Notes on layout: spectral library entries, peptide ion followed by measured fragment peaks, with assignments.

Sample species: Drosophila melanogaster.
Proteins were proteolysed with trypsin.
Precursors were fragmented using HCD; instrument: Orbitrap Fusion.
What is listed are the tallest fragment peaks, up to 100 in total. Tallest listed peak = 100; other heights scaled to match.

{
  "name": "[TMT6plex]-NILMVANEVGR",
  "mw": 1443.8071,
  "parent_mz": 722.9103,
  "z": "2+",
  "peak_mz": [112.087, 115.087, 116.071, 157.108, 158.092, 171.113, 172.108, 173.149, 175.119, 175.156, 176.160, 186.087, 186.153, 188.159, 198.087, 201.123, 203.121, 215.114, 216.098, 226.082, 227.175, 227.960, 228.134, 230.170, 231.116, 232.140, 244.092, 245.131, 247.196, 273.212, 285.155, 285.694, 298.103, 299.171, 299.191, 302.153, 314.182, 315.129, 316.218, 331.208, 341.218, 343.161, 344.213, 345.197, 351.214, 358.216, 369.176, 386.203, 397.171, 400.749, 414.198, 416.195, 429.302, 436.267, 442.238, 456.315, 457.297, 460.251, 526.270, 540.240, 542.386, 545.239, 553.354, 557.267, 557.810, 570.381, 574.294, 625.336, 628.304, 645.331, 658.325, 673.426, 684.396, 701.421, 713.904, 714.397, 727.372, 744.399, 772.495, 800.490, 871.527, 875.439, 957.574, 985.570, 988.524, 998.506, 1086.619, 1097.583, 1101.607, 1111.591, 1114.612, 1181.594, 1198.624, 1215.650, 1269.664, 1272.672, 1286.687, 1287.686, 1289.697, 1290.694],
  "y": [13, 5, 7, 4, 23, 2, 6, 5, 53, 3, 8, 13, 6, 11, 2, 3, 3, 17, 5, 3, 5, 2, 3, 68, 3, 16, 13, 5, 4, 6, 6, 4, 4, 3, 4, 2, 11, 14, 25, 45, 5, 6, 98, 5, 7, 5, 4, 3, 4, 13, 10, 3, 40, 3, 2, 4, 60, 6, 3, 3, 6, 5, 3, 10, 5, 71, 9, 2, 4, 25, 3, 5, 3, 100, 4, 18, 3, 26, 6, 48, 32, 44, 3, 20, 62, 6, 5, 3, 35, 9, 18, 3, 8, 31, 11, 7, 86, 88, 40, 50],
  "ann": ["immonium R-NH3", "", "", "y1-H2O", "y1-NH3", "internal VA", "", "", "y1", "", "", "internal AN", "", "", "", "", "internal MV-CO", "y2-NH3", "internal NE-CO", "internal NE-H2O", "internal IL", "", "", "cleaved tag", "internal MV", "y2", "internal NE", "internal LM", "", "", "internal VAN", "", "", "", "", "internal MVA", "y3-NH3", "internal ANE", "a1", "y3", "", "internal NEV", "b1", "", "", "internal ILM", "", "", "", "", "internal VANE", "internal MVAN", "a2", "", "y4-H2O", "", "b2", "y4", "", "", "a3", "", "b3-NH3", "y5-NH3", "", "b3", "y5", "", "y6-NH3", "y6", "", "a4", "b4-NH3", "b4", "precursor-H2O²⁺", "precursor-NH3²⁺", "y7-NH3", "y7", "a5", "b5", "b6", "y8", "a7", "b7", "y9", "", "a8", "b8-NH3", "y10", "", "b8", "", "", "", "", "", "", "", "", ""]
}
Conf.: 99%

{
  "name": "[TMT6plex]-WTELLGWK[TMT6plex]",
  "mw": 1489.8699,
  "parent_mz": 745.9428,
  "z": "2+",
  "peak_mz": [110.071, 116.866, 120.081, 132.037, 132.102, 136.076, 159.092, 179.533, 188.160, 194.507, 227.956, 227.965, 229.134, 229.155, 230.170, 351.886, 369.760, 376.276, 388.255, 416.248, 430.289, 544.605, 562.355, 610.344, 618.344, 619.376, 646.340, 732.461, 759.423, 831.146, 844.511, 872.505, 929.530, 1075.632, 1095.934, 1223.123, 1261.704, 1332.748, 1490.928, 1491.714],
  "y": [26, 6, 25, 7, 6, 21, 21, 8, 13, 7, 16, 11, 7, 9, 100, 7, 7, 45, 9, 9, 8, 7, 13, 8, 11, 39, 38, 22, 40, 8, 9, 15, 10, 16, 9, 8, 12, 18, 8, 8],
  "ann": ["", "", "", "", "", "", "immonium W", "", "", "", "", "", "", "", "cleaved tag", "", "", "y1", "a1", "b1", "", "", "y2", "", "a3", "y3", "b3", "y4", "b4", "", "a5", "b5", "b6", "y7", "", "", "", "", "", ""]
}
Conf.: 99%

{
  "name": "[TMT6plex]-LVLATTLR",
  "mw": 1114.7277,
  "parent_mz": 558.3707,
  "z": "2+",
  "peak_mz": [116.830, 123.036, 148.485, 158.092, 166.833, 168.105, 175.119, 176.613, 190.520, 197.901, 227.958, 228.769, 230.170, 246.156, 258.446, 288.202, 338.280, 343.254, 429.270, 430.289, 442.323, 473.256, 530.312, 555.406, 592.871, 626.443, 674.422, 684.351, 703.309, 727.490, 773.486, 957.611, 960.618, 1043.843, 1095.597],
  "y": [12, 13, 14, 30, 14, 15, 66, 16, 14, 14, 100, 14, 91, 18, 13, 16, 14, 14, 14, 19, 35, 28, 18, 26, 15, 44, 21, 17, 22, 24, 18, 33, 34, 17, 27],
  "ann": ["", "", "", "y1-NH3", "", "", "y1", "", "", "", "", "", "cleaved tag", "", "", "y2", "", "b1", "", "", "b2", "", "", "b3", "", "b4", "y6", "", "", "b5", "y7", "", "", "", ""]
}
Conf.: 99%

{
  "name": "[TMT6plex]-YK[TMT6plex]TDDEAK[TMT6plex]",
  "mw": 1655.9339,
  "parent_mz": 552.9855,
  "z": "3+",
  "peak_mz": [110.071, 136.075, 155.118, 155.126, 156.123, 158.136, 159.133, 173.149, 176.159, 186.153, 188.159, 218.149, 221.159, 222.157, 227.961, 229.166, 230.170, 248.180, 289.187, 313.243, 352.184, 361.751, 365.238, 375.749, 376.275, 393.233, 410.260, 412.276, 426.273, 434.786, 447.312, 447.794, 461.772, 483.786, 492.297, 492.792, 505.307, 538.309, 541.264, 541.299, 546.980, 558.345, 574.340, 576.355, 591.823, 592.364, 595.375, 605.820, 627.341, 632.860, 641.338, 650.346, 670.846, 691.381, 693.411, 696.423, 714.391, 714.441, 727.899, 729.900, 737.403, 740.906, 741.398, 742.908, 749.910, 750.493, 751.415, 806.408, 808.439, 811.448, 852.424, 907.455, 923.465, 926.473, 946.577, 950.582, 966.562, 1052.509, 1055.518, 1081.591, 1106.591, 1109.596, 1123.547, 1141.557, 1182.550, 1210.630, 1269.652, 1272.659, 1281.666, 1296.660, 1322.684, 1323.662, 1328.703, 1329.679, 1340.686, 1342.686, 1344.688, 1346.707, 1348.699, 1368.679],
  "y": [3, 2, 3, 3, 6, 2, 9, 7, 9, 4, 7, 5, 2, 2, 2, 2, 78, 4, 3, 2, 3, 7, 7, 6, 19, 11, 3, 3, 2, 2, 16, 3, 2, 34, 2, 3, 3, 3, 2, 44, 5, 4, 2, 24, 7, 5, 2, 15, 2, 11, 6, 8, 3, 22, 2, 2, 18, 2, 2, 2, 2, 6, 9, 7, 100, 2, 49, 10, 12, 6, 2, 12, 13, 6, 5, 3, 4, 4, 2, 6, 5, 3, 5, 5, 2, 7, 9, 3, 2, 2, 4, 7, 2, 5, 44, 8, 3, 22, 11, 2],
  "ann": ["", "immonium Y", "", "", "", "", "", "", "", "", "", "", "", "", "", "", "cleaved tag", "", "", "", "", "", "a1", "b2²⁺", "y1", "b1", "", "", "b3²⁺", "", "y2", "", "", "b4²⁺", "", "", "", "", "", "b5²⁺", "precursor-H2O³⁺", "y3-H2O", "internal K[TMT6plex]TD", "y3", "", "", "", "b6²⁺", "", "y7²⁺", "b7²⁺", "", "", "y4", "", "", "", "", "", "", "", "", "", "", "", "b2", "", "y5", "", "", "", "y6", "", "", "", "", "b4", "", "", "b5", "", "", "", "", "", "b6", "", "", "b7", "", "", "", "", "", "", "", "", "", "", ""]
}
Conf.: 99%

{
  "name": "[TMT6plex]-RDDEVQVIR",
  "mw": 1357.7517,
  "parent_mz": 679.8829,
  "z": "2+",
  "peak_mz": [112.087, 113.071, 115.087, 116.071, 156.113, 156.123, 157.108, 158.092, 159.133, 173.149, 175.119, 176.159, 185.165, 200.139, 213.159, 228.134, 230.170, 271.176, 288.202, 308.666, 344.249, 357.177, 359.190, 360.103, 370.244, 373.187, 386.271, 403.297, 404.281, 408.724, 422.721, 429.313, 431.235, 459.172, 472.753, 477.745, 478.237, 484.271, 486.750, 498.302, 501.298, 513.774, 515.329, 518.324, 522.287, 535.792, 536.285, 544.340, 592.306, 592.831, 593.812, 599.298, 600.820, 601.832, 614.398, 616.325, 649.866, 658.871, 662.364, 662.855, 670.877, 671.369, 717.372, 725.428, 728.340, 743.440, 745.367, 799.415, 816.440, 827.408, 841.440, 844.436, 858.467, 927.473, 938.454, 944.499, 955.468, 972.494, 1026.537, 1043.567, 1054.536, 1070.576, 1071.561, 1112.565, 1140.592, 1141.595, 1143.607, 1144.605, 1156.651, 1158.613, 1166.576, 1167.622, 1169.591, 1183.605, 1184.625, 1185.614, 1186.616, 1200.631, 1201.665, 1203.645],
  "y": [6, 2, 4, 6, 4, 2, 2, 9, 3, 4, 61, 4, 4, 2, 3, 5, 10, 10, 6, 10, 14, 3, 3, 2, 3, 11, 11, 3, 3, 4, 6, 2, 3, 2, 17, 3, 2, 4, 56, 2, 7, 3, 4, 3, 8, 2, 16, 3, 7, 5, 4, 9, 5, 2, 13, 21, 17, 12, 3, 4, 10, 100, 3, 4, 14, 30, 9, 2, 3, 11, 3, 8, 20, 2, 3, 8, 18, 25, 3, 22, 8, 2, 15, 2, 4, 4, 2, 3, 13, 2, 3, 2, 2, 11, 10, 2, 7, 4, 5, 2],
  "ann": ["immonium R-NH3", "", "", "", "", "", "y1-H2O", "y1-NH3", "", "", "y1", "", "internal VI-CO", "internal VQ-CO", "internal VI", "internal VQ", "cleaved tag", "y2-NH3", "y2", "", "", "internal EVQ", "", "internal DDE", "y3-NH3", "b4²⁺", "b1", "", "", "", "b5²⁺", "", "", "internal DDEV", "", "b6-H2O²⁺", "b6-NH3²⁺", "b2-NH3", "b6²⁺", "y4-NH3", "b2", "", "y4", "", "", "", "b7²⁺", "", "", "b8²⁺", "", "b3-NH3", "", "", "y5", "b3", "", "", "", "", "precursor-H2O²⁺", "precursor-NH3²⁺", "a4", "y6-H2O", "b4-NH3", "y6", "b4", "", "a5", "b5-NH3", "y7-NH3", "b5", "y7", "", "", "a6", "b6-NH3", "b6", "", "a7", "b7-NH3", "", "b7", "", "", "", "", "", "", "", "", "b8-NH3", "", "", "", "", "", "", "", ""]
}
Conf.: 99%